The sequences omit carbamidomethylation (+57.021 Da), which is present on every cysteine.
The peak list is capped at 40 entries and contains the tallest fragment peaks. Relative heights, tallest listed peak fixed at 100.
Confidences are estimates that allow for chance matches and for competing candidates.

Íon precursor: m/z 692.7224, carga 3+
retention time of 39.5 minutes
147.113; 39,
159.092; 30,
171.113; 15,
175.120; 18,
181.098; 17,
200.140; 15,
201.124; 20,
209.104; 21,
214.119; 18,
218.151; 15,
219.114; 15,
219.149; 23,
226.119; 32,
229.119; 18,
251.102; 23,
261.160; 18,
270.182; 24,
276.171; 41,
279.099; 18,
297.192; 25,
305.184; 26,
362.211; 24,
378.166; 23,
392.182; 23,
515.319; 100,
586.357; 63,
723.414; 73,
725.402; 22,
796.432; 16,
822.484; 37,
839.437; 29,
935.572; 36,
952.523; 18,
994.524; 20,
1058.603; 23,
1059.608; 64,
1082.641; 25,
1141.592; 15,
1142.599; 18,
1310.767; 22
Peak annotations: 147.113 (y1 +K), 218.151 (y2 +A), 305.184 (y3 +S), 515.319 (y5 +PL), 586.357 (y6 +A), 723.414 (y7 +H), 362.211 (y7++), 822.484 (y8 +V), 935.572 (y9 +L), 1082.641 (y10 +F), 276.171 (b2 +FK), 994.524 (b8), 1141.592 (b9 +F), 200.140 (y2-H2O), 201.124 (y2-NH3), 209.104 (internal HA), 229.119 (internal LD), 251.102 (internal DY-CO), 261.160 (internal LF), 279.099 (internal DY), 378.166 (internal DYV), 392.182 (internal LDY), 1142.599 (b9 isotope)
Assignment: FKLDYVDLFLVHAPLSAK
P(correct): 99%
PTMs: none
Molecular formula: C101H154N22O25
Calculated monoisotopic mass: 2075.1455 Da
Precursor error: -0.1 ppm
Bond coverage: 10 of 17
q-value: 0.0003
Residues whose order the peaks leave open: F1-K2, L3-L8, P14-L15

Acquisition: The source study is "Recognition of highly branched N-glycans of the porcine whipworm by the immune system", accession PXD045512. The sample analysed here came from Trichuris suis. Protein digestion was performed with trypsin. Instrument | Q Exactive.